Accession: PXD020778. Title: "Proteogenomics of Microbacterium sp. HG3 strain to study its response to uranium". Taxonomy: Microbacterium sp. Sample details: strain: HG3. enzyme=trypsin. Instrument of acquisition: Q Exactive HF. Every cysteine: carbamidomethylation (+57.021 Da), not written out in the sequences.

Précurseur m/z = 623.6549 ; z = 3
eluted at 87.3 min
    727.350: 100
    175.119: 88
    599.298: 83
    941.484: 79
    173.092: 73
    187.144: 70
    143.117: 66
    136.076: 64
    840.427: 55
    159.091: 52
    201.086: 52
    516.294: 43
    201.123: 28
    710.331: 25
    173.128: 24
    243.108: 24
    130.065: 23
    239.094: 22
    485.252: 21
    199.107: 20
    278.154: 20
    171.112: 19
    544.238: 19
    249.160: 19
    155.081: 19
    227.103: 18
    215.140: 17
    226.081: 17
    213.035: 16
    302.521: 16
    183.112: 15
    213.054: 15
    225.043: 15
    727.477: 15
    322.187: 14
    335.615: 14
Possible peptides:
1. AENQTLATVTLQNYFR 99%
PTMs: none
Backbone bonds with an ion: 9 of 15
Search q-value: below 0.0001
Neutral mass: 1867.943 Da
Identified fragments:
175.12,y1
322.19,y2
485.25,y3
599.30,y4
727.35,y5
840.43,y6
941.48,y7
201.09,b2
544.24,b5
710.33,y5-NH3
173.09,a2
173.13,int(TV-CO)
183.11,int(TV-H2O)
187.14,int(TL-CO)
201.12,int(TV)
215.14,int(TL)
243.11,int(NQ)
136.08,Y immonium